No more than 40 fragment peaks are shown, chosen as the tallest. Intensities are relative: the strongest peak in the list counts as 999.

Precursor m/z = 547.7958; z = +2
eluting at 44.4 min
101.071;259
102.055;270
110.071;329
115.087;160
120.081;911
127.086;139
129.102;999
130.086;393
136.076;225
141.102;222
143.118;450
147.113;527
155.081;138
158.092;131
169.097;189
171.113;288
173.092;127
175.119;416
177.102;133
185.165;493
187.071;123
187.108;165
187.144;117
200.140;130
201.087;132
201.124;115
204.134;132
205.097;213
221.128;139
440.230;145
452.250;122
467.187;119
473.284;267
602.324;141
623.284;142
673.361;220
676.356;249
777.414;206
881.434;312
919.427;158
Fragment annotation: y1 +K 147.113; y2 +G 204.134; y7 676.356; y8 +T 777.414; b2 +VA 171.113; y1-H2O 129.102; y1-NH3 130.086; y2-NH3 187.108; a2 143.118; imm(F) 120.081
Ranking: {"VAFTGSTNIGK": "99%"}
PTMs: none
Molecular formula: C48H79N13O16
Calculated mass: 1093.5768 Da
Precursor error: +0.2 ppm
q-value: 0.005
Protein match: Aldehyde dehydrogenase domain-containing protein (D9Q98_006251, A0A9D4TXA8)
Protein positions: 250-260
Stretches of unproven order: V1-A2, G5-I9

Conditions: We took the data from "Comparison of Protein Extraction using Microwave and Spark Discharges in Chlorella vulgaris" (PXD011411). The sample comes from Chlorella vulgaris. Sample conditions: material: whole cells; treatment: spark discharge; extract: pellet; time: directly processed. Peptides were generated by digestion with trypsin. Instrument and fragmentation method: Q Exactive, HCD.